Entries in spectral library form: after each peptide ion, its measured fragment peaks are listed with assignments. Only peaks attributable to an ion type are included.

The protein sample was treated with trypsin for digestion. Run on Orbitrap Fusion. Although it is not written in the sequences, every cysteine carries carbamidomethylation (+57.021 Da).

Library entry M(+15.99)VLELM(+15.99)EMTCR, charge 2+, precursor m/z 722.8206
219.116 100% <a2>
1134.526 72% <y9-CH4SO>
1021.442 71% <y8-CH4SO>
892.401 55% <y7-CH4SO>
779.316 48% <y6-CH4SO>
247.111 39% <b2>
360.194 36% <b3>
696.279 28% <y5>
567.237 23% <y4>
1085.440 23% <y8>
843.316 20% <y6>
1198.525 18% <y9>
175.119 16% <y1>
956.397 16% <y7>
296.197 15% <b3-CH4SO>
243.133 9% <int LE>
436.196 9% <y3>
183.112 9% <b2-CH4SO>
419.170 8% <y3-NH3>
335.148 7% <y2>
215.139 5% <int LE-CO>
1233.591 5% <y10-CH4SO>
356.218 5% <int LEL>
318.123 5% <y2-NH3>
489.237 3% <b4>
678.270 3% <y5-H2O>
425.239 3% <b4-CH4SO>
277.084 3% <int M(+15.99)E>
390.169 2% <int ELM(+15.99)>
1067.429 2% <y8-H2O>
461.244 2% <a4>
372.158 2% <int ELM(+15.99)-H2O>
Estimated confidence: almost certain, 99%